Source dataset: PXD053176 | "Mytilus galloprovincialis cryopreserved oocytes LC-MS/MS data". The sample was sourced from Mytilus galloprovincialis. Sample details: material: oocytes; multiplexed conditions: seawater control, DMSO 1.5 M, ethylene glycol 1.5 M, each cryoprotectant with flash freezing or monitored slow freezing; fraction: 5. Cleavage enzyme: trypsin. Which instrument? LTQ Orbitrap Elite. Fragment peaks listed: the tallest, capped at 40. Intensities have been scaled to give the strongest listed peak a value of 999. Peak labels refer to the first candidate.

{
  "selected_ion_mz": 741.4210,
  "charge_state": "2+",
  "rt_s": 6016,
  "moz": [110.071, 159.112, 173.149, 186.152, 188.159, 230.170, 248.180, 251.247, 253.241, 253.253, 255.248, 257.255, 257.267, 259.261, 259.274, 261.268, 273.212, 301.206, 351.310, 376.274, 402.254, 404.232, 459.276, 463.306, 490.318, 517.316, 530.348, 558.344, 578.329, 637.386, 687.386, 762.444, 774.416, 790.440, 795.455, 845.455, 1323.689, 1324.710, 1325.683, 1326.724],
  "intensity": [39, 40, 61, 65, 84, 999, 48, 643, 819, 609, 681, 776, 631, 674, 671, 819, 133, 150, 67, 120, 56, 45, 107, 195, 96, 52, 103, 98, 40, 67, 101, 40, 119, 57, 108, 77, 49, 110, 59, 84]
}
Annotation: y1 376.274; y2 490.318; y3 637.386; y5 795.455; b1 301.206; b2 402.254; b3 459.276; b4 558.344; b5 687.386; b6 774.416; b7 845.455; a1 273.212; a4 530.348; intact tag 230.170
Candidate: [+229.1629]-ATGVESAFNK[+229.1629] [0.90]
Calculated monoisotopic mass: 1480.8291 Da | Precursor mass error: -1.1 ppm | Stretches of unproven order: none